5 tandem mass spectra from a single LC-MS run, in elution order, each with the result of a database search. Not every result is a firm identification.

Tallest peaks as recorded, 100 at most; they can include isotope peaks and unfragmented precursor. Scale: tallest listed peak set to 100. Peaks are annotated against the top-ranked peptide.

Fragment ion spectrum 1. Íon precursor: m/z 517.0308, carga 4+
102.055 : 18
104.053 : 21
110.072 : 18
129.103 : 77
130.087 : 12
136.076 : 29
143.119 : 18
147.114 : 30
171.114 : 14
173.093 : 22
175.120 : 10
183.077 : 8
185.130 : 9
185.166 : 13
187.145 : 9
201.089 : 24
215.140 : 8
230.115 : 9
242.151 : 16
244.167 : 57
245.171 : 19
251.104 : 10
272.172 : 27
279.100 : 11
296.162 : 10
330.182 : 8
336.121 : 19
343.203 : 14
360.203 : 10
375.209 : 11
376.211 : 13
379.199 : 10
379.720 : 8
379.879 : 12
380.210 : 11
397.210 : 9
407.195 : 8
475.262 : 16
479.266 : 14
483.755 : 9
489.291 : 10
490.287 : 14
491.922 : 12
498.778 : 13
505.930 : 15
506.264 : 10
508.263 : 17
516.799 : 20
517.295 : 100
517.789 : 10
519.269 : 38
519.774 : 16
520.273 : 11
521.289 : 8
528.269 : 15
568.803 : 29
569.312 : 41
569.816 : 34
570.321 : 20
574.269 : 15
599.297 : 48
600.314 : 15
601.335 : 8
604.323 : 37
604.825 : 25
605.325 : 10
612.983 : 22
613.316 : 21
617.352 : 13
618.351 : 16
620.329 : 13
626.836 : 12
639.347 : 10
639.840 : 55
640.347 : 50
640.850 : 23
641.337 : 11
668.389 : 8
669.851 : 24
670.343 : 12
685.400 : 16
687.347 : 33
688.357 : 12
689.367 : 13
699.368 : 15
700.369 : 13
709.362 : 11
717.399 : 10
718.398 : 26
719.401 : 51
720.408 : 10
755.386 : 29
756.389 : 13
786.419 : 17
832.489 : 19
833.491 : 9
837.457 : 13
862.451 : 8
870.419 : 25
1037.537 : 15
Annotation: nothing assigned
Suggested sequence: no peptide assigned

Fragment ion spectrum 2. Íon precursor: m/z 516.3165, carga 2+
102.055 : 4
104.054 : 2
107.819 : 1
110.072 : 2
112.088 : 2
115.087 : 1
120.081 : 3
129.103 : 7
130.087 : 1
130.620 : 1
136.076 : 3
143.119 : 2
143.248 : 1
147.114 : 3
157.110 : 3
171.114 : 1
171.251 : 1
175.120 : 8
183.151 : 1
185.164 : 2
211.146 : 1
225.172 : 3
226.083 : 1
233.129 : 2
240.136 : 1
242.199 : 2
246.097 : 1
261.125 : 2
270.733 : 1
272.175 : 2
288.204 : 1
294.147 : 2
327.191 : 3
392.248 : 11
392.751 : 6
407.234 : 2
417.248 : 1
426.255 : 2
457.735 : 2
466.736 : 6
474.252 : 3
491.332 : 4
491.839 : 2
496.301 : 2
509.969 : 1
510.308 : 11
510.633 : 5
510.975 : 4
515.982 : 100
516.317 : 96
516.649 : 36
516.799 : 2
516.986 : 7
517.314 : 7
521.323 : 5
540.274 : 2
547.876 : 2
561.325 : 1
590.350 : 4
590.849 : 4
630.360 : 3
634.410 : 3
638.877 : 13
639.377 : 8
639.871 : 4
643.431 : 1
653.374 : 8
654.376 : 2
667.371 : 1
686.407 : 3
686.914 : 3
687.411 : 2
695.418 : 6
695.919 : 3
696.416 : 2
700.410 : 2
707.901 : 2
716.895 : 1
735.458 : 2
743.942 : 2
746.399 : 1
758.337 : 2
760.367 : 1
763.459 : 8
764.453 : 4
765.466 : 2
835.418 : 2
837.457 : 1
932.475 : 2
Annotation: nothing assigned
Suggested sequence: no confident match

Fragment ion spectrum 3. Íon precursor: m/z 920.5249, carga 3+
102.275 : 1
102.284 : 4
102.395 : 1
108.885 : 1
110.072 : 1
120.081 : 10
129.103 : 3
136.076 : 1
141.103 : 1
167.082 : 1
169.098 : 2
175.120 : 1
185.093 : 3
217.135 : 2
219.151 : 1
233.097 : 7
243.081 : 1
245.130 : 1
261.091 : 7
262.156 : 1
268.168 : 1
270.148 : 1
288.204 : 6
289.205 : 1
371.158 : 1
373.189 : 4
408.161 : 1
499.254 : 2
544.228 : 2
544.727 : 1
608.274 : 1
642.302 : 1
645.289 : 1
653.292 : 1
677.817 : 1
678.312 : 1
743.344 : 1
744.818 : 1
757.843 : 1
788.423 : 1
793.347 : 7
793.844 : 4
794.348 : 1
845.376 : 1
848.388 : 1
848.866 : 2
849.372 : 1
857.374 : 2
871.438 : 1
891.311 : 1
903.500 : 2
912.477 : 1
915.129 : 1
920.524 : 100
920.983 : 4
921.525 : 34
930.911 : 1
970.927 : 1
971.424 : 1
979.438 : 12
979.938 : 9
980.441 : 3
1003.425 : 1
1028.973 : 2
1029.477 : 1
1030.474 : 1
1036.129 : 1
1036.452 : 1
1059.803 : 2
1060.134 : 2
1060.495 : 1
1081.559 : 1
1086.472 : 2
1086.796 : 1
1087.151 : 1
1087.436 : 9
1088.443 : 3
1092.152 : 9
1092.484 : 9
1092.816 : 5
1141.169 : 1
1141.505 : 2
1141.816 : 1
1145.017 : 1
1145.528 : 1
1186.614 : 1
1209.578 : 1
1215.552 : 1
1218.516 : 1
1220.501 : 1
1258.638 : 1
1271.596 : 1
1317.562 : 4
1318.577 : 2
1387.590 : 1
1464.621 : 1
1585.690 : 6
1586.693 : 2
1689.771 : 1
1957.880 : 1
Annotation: nothing assigned
Suggested sequence: no reliable match

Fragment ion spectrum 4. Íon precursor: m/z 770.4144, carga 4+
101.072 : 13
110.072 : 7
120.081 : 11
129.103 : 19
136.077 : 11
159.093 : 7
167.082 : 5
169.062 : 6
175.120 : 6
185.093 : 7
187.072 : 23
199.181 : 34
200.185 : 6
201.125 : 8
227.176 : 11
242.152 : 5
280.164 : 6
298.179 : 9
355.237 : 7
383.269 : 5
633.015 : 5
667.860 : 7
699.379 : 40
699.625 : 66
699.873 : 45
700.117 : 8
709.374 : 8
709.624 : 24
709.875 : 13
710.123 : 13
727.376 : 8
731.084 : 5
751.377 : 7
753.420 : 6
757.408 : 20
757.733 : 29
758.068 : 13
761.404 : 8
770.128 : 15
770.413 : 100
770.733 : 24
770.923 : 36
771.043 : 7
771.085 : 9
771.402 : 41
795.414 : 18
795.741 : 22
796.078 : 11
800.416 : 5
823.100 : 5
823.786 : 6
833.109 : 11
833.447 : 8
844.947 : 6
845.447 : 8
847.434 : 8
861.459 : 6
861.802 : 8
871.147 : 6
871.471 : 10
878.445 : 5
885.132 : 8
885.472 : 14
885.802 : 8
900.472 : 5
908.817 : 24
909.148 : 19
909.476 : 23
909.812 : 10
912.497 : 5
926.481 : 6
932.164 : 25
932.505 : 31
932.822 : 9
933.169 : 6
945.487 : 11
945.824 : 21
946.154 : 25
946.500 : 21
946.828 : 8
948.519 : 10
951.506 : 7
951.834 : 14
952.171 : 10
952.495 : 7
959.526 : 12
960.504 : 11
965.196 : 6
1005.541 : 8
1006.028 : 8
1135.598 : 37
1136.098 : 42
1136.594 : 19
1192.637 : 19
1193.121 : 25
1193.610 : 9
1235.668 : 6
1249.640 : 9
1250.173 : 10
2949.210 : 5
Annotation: 175.12 -> y(1) | 959.53 -> y(8) | 1235.67 -> y(10) | 667.86 -> y(11)^2 | 823.10 -> y(21)^3 | 861.46 -> y(22)^3 | 885.13 -> y(23)^3 | 908.82 -> y(24)^3 | 951.51 -> y(25)^3 | 227.18 -> b(2) | 355.24 -> b(3) | 199.18 -> a(2) | 770.41 -> p^4 | 101.07 -> Q immonium | 136.08 -> Y immonium | 200.19 -> a(2)+i | 861.80 -> y(22)^3+i | 885.47 -> y(23)^3+i | 885.80 -> y(23)^3+2i | 909.15 -> y(24)^3+i | 909.48 -> y(24)^3+2i | 909.81 -> y(24)^3+3i | 951.83 -> y(25)^3+i | 952.17 -> y(25)^3+2i
Suggested sequence: LIQAADYDVEKAEKGIVYIDEIDKIAR (strong)
Calculated mass: 3077.6285 Da
Protein's organism: Acididesulfobacillus acetoxydans

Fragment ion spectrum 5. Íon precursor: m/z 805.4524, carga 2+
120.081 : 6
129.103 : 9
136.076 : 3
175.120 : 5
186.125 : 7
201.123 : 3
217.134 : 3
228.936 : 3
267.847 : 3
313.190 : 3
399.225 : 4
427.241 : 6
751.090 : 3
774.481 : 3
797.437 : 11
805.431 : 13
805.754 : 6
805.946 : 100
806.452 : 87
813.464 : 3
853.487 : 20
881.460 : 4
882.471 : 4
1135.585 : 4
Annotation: nothing assigned
Suggested sequence: no peptide assigned

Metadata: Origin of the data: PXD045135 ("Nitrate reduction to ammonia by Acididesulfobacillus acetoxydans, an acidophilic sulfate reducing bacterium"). Organism(s): Acididesulfobacillus acetoxydans. Conditions of this sample: strain: DSM 29876; material: cells; medium: anoxic basal medium with glycerol and yeast extract; time: mid-exponential phase; treatment: nitrate as electron acceptor (20 mM nitrate). The proteins were cleaved with trypsin. The measurements used Orbitrap Exploris 480 as the mass spectrometer and HCD for fragmentation.